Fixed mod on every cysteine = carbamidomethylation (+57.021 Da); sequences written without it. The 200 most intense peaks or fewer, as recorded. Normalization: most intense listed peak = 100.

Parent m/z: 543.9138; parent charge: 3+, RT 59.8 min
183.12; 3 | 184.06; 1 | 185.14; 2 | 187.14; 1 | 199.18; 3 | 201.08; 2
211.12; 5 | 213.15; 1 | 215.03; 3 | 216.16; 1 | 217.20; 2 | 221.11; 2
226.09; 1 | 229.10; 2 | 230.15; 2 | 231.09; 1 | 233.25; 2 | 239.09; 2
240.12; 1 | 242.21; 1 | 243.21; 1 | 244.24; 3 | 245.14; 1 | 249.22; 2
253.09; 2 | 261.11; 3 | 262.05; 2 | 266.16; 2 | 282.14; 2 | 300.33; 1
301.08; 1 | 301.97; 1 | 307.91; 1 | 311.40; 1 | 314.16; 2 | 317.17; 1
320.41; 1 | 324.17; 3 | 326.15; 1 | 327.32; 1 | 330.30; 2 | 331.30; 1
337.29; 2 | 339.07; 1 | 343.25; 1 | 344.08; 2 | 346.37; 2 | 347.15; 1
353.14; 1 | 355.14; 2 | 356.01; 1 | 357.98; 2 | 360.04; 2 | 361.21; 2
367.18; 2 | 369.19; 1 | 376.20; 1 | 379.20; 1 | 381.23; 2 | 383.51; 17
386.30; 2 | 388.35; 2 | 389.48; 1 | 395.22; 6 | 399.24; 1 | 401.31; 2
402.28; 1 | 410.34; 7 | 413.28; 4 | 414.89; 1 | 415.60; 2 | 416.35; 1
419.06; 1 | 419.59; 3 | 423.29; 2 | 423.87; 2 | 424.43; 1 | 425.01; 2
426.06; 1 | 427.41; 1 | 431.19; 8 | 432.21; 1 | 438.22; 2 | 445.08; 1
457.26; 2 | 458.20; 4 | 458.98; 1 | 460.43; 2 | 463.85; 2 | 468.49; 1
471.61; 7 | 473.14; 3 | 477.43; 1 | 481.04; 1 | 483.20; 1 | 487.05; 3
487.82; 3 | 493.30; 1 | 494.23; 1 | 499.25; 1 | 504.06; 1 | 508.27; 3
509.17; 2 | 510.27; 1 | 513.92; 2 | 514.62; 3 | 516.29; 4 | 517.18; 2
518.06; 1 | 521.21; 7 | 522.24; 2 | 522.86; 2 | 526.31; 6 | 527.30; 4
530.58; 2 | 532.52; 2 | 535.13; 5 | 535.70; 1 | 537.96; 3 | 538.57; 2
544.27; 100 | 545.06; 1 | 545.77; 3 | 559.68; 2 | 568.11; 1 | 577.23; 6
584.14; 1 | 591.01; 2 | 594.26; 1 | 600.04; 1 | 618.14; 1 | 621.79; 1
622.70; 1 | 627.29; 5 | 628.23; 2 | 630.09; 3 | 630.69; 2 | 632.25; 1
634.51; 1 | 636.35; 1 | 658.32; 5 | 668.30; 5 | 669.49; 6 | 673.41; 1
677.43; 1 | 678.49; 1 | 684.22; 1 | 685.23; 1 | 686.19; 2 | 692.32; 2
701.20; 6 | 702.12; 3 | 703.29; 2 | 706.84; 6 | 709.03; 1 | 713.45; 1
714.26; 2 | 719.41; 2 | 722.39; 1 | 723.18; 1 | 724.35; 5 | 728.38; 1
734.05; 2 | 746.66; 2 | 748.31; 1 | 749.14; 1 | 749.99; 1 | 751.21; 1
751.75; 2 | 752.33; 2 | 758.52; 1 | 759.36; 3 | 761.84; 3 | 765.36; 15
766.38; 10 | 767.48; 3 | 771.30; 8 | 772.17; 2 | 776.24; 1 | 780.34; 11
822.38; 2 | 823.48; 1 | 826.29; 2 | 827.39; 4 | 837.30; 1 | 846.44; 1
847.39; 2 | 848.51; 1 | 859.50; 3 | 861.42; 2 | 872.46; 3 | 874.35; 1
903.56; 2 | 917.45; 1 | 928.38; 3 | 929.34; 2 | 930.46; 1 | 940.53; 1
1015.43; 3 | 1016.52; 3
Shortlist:
1. AGTFTHSYPFCWR	0.99
PTMs: only the fixed ones | From protein: Isoleucine--tRNA ligase, cytoplasmic (Iars1, Q8BU30) | Protein's organism: Mus musculus | Observed mass: 1628.720 Da
Matched peaks: 383.51 is y5(2+); 765.36 is y5; 780.34 is y12(2+); 766.38 is y5 M+1; 521.21 is y3; 701.20 is y10(2+); 577.23 is y8(2+); 668.30 is y4; 1015.43 is y7; 508.27 is y7(2+); 928.38 is y6; 522.24 is y3 M+1; 361.21 is y2; 929.34 is y6 M+1

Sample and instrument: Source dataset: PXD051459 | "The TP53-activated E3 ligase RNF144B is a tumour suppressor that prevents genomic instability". The sample under study is from Mus musculus. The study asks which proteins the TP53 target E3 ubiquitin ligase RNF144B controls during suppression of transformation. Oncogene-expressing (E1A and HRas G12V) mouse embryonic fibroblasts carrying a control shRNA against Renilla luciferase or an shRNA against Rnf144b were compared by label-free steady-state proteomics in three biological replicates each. Conditions of this sample: material: oncogene-expressing (E1A, HRas G12V) mouse embryonic fibroblasts; genotype: control shRNA (Renilla); medium: DMEM with 10% FBS. The protease here was trypsin. For these measurements the instrument was Orbitrap Eclipse and fragmentation was done by HCD. Expect fragment mass errors of up to 0.5 m/z.